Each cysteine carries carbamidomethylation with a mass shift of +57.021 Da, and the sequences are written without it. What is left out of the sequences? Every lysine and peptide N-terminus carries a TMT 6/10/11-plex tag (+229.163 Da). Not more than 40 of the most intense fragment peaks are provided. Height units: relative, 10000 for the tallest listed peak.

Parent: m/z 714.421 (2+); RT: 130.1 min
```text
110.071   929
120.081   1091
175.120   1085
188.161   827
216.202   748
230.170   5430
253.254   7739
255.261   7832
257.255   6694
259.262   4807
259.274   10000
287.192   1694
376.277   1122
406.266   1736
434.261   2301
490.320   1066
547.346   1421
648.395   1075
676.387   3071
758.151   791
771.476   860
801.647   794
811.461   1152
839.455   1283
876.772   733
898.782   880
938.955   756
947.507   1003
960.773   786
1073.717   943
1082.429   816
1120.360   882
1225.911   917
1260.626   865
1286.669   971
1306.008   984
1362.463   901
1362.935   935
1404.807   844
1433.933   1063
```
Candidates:
  GFLEYVNK (almost certain, 99%)
Share of listed intensity explained: 28%
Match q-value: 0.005
Source protein: Tyrosine-protein phosphatase non-receptor type 9 (MGAL_10B020998, A0A8B6CJP2)
Location: 18-25
Observed mass: 1426.827 Da
Order taken from the database: none
Peak identities: Imm-F = 120.081; tag ion = 230.170; b1 = 287.192; y1 = 376.277; a2 = 406.266; b2 = 434.261; y2 = 490.320; b3 = 547.346; a4 = 648.395; b4 = 676.387; a5 = 811.461; b5 = 839.455

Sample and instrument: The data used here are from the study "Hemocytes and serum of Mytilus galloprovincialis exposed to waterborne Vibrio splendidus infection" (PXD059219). Derived from Mytilus galloprovincialis. Sample details: run type: fraction series; material: hemocytes; tmt mix: 5 control and 5 Vibrio splendidus infected pools; fraction: high pH fraction 7. Enzymatic digestion was performed using trypsin. Run on LTQ Orbitrap Elite.